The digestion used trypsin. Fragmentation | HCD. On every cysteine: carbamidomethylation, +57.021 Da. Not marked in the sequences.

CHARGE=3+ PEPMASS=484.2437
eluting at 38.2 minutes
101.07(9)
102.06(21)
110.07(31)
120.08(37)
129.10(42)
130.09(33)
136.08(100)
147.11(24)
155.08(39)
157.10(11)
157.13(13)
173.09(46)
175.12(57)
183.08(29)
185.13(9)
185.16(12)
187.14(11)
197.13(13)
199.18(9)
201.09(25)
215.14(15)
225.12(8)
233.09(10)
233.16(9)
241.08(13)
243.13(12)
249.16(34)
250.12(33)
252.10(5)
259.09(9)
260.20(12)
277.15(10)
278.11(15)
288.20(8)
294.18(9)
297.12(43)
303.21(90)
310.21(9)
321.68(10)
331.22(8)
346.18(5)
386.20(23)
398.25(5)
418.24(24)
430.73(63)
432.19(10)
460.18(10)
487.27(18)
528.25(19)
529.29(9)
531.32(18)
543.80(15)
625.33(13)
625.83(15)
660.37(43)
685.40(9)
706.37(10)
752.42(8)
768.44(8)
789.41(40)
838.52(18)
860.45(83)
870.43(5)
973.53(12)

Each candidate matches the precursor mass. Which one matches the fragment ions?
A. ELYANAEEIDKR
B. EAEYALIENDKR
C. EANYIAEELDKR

C, i.e. EANYIAEELDKR. Matched b and y ions: 9 for A, 5 for B and 12 for C.

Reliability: near certain, 99%
Peak identities: 136.08 [Imm-Y]; 303.21 [y2]; 860.45 [y7]; 430.73 [y7^2+]; 175.12 [y1]; 173.09 [a2]; 297.12 [b3-H2O]; 660.37 [y5]; 789.41 [y6]; 249.16 [int YI-CO]; 250.12 [int NY-CO]; 183.08 [b2-H2O]; 201.09 [b2]; 418.24 [y3]; 386.20 [y6-H2O^2+]; 102.06 [a1]; 531.32 [y4]; 487.27 [y8^2+]; 278.11 [int NY]; 625.83 [y10^2+]; 215.14 [int EL-CO]; 157.13 [int IA-CO]; 241.08 [int EE-H2O]; 973.53 [y8]; 243.13 [int EL]; 277.15 [int YI]; 460.18 [b4-H2O]; 321.68 [y5-H2O^2+]; 259.09 [int EE]; 185.13 [int IA]; 225.12 [int EL-H2O]